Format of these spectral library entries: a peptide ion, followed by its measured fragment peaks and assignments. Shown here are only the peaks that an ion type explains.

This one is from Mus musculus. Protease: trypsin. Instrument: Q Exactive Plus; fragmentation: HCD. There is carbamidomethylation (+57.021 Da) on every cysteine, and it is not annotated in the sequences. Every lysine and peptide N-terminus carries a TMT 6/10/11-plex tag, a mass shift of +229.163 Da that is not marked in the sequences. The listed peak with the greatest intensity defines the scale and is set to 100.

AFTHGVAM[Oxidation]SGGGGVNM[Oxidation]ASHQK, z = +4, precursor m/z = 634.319
110.071   40.5 immonium H | 230.169   33.6 tag ion | 321.199   7.4 y3++ | 343.693   38.7 b4++ | 372.204   100.0 b5++ | 376.274   25.9 y1
421.738   29.1 b6++ | 448.275   8.9 b2 | 457.257   18.8 b7++ | 487.305   6.4 y2-NH3 | 504.332   24.5 y2 | 530.775   8.6 b8++
549.321   25.8 b3 | 641.390   13.4 y3 | 686.381   8.9 b4 | 694.348   5.9 y12++ | 728.423   14.7 y4 | 799.460   9.5 y5
Estimated probability: 99%